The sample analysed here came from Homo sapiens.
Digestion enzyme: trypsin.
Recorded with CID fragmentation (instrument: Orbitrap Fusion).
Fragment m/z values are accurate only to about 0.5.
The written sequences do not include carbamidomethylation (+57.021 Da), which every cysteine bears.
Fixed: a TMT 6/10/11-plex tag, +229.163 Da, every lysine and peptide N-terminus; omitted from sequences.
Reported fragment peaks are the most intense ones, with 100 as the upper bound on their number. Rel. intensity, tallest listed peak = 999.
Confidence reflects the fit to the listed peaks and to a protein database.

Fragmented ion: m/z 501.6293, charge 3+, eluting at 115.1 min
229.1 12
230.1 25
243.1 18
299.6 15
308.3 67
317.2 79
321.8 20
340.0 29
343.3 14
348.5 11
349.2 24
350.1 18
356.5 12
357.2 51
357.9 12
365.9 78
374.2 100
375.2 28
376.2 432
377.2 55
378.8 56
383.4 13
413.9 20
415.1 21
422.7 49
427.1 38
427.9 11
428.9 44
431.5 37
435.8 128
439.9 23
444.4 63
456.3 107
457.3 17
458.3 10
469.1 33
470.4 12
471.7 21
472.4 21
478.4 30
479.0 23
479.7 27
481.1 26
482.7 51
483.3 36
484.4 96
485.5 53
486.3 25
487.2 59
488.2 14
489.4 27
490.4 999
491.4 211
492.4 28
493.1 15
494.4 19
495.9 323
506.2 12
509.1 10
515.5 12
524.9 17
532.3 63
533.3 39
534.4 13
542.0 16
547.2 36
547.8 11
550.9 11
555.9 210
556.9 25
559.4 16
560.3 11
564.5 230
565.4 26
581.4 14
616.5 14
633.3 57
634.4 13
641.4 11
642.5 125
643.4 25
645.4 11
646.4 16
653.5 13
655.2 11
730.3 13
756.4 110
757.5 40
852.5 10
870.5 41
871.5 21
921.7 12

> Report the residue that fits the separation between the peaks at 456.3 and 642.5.
The gap amounts to 186.2; the matching residue is tryptophan (W) at residue mass 186.1.

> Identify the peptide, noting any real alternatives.
LLWNNQEK (confidence 0.99)

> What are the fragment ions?
y4^2 374.2
y1 376.2
y1 iso1 377.2
b5^2 435.8
b2 456.3
b2 iso1 457.3
precursor-H2O^3 495.9
b7^2 564.5
y3 633.3
y3 iso1 634.4
b3 642.5
b3 iso1 643.4
b4 756.4
b4 iso1 757.5
b5 870.5
b5 iso1 871.5

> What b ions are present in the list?
b2, b3, b4, b5 and b7.

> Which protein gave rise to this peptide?
Neurofibromin (NF1, P21359), residues 1510 to 1517.

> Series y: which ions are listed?
y1, y3 and y4.